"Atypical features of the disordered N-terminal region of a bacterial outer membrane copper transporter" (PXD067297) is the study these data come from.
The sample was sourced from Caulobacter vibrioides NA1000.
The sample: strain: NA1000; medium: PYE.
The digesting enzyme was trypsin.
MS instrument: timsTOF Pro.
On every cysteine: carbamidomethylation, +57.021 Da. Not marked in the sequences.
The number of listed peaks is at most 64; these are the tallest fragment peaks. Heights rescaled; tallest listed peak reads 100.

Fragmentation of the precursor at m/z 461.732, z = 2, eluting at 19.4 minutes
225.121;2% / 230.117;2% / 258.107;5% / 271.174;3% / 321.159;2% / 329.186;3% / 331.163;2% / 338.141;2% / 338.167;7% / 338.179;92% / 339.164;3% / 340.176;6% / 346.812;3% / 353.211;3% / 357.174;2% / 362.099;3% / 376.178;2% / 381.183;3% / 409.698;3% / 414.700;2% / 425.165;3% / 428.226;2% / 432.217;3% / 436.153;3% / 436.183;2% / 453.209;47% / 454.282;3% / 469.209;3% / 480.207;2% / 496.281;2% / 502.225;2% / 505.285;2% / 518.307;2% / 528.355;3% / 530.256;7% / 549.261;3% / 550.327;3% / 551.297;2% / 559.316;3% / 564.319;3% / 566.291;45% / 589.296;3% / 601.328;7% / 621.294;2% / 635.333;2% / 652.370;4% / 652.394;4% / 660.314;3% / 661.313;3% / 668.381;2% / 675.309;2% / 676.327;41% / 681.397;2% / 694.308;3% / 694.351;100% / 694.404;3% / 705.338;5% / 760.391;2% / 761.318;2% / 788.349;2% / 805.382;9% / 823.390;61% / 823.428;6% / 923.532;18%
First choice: VEQIDYR (99%)
Modified residues: none | Taxon: Caulobacter vibrioides | Precursor neutral mass: 921.449 Da | Order taken from the database: Y6-R7
Matched peaks:
internal EQ	258.11
y2-NH3	321.16
a3	329.19
y2	338.18
b3-H2O	339.16
b3	357.17
y3-NH3	436.18
y3	453.21
y4-NH3	549.26
y4	566.29
y5	694.35
y6-H2O	805.38
y6	823.39